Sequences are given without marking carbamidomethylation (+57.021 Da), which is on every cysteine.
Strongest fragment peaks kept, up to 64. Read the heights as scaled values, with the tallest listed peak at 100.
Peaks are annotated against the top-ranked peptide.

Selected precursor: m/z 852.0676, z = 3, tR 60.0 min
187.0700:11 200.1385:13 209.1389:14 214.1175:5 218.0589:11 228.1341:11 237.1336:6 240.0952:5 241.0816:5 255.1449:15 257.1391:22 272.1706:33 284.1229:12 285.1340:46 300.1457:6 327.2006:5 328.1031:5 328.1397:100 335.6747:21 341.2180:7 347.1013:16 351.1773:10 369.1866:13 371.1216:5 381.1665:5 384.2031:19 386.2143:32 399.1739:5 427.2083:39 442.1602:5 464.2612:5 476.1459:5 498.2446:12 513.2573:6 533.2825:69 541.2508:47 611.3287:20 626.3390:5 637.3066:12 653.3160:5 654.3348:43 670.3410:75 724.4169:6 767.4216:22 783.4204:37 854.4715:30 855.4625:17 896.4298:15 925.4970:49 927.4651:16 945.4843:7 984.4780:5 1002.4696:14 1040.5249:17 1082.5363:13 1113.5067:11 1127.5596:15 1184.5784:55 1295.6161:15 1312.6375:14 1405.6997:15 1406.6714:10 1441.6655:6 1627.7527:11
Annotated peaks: y2 272.1706, y3 386.2143, y4 533.2825, y5 670.3410, y5++ 335.6747, y6 783.4204, y7 854.4715, y8 925.4970, y9 1040.5249, y10 1127.5596, y11 1184.5784, y12 1312.6375, y13 1441.6655, y15 1627.7527, b2 328.1397, b3 427.2083, b4 541.2508, b5 654.3348, b6 767.4216, b8 984.4780, b9 1113.5067, y2-NH3 255.1449, y3-NH3 369.1866, y5-NH3 653.3160, y12-NH3 1295.6161, b5-NH3 637.3066, a2 300.1457, a4 513.2573, a5 626.3390, GE internal 187.0700, NL-CO internal 200.1385, HV-CO internal 209.1389, VN internal 214.1175, CG internal 218.0589, NL internal 228.1341, HV internal 237.1336, HF-CO internal 257.1391, HF internal 285.1340, VNL internal 327.2006, NLL internal 341.2180, CGE internal 347.1013, HVN internal 351.1773, HFN internal 399.1739, HVNL internal 464.2612, CGEE internal 476.1459
Call: [+43.0058]-FHVNLLCGEEQGSDAALHFNPR (confidence 90%)
Monoisotopic mass: 2553.1819 Da | Mass error: -0.4 ppm | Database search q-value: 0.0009 | From protein: Galectin-7 (LGALS7, P47929) | Location: 33-54 | Organism: Homo sapiens | Observed mass: 2553.181 Da | Order not shown by the fragments: F1-H2, P21-R22

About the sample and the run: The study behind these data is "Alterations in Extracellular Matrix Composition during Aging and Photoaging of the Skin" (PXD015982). Sample: Homo sapiens. Sample details: material: skin, hip. The peptides come from proteins digested with trypsin. Instrument = LTQ Orbitrap Velos.